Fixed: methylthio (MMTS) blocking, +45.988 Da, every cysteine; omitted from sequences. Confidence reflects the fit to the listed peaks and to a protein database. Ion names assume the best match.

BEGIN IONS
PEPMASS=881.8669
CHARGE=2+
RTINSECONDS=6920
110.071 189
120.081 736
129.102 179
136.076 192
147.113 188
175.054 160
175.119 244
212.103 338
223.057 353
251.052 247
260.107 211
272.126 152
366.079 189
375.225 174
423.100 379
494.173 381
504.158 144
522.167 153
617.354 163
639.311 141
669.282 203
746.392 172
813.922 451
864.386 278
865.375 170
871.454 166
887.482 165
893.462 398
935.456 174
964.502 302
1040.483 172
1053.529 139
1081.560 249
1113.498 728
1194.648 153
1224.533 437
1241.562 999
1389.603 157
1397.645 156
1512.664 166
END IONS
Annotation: 120.08 = Imm-F; 129.10 = y1-H2O; 147.11 = y1; 223.06 = a2; 251.05 = b2; 272.13 = int. DGV; 366.08 = b3; 375.23 = y3; 423.10 = b4; 494.17 = a5; 504.16 = b5-H2O; 522.17 = b5; 617.35 = y5; 746.39 = y6; 893.46 = y7; 964.50 = y8; 1113.50 = y9; 1224.53 = y10-NH3; 1241.56 = y10; 1397.65 = y12; 1512.66 = y13
Top candidate: TCDGVQCAFEELVEK, probability 99%
Modified residues: only the fixed ones
Chemical formula: C72H115N17O26S4
Theoretical neutral mass: 1761.7082 Da
Precursor error: +6.3 ppm
Backbone bonds with an ion: 11 of 14
Order taken from the database: T1-C2, E11-L12, V13-E14

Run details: Sample species: Rattus norvegicus. Experimental condition: strain: BXH6 recombinant inbred; material: liver; genotype: Tuft1 nonsense mutant. Digest: trypsin. Instrument and fragmentation method: Orbitrap Exploris 480, HCD.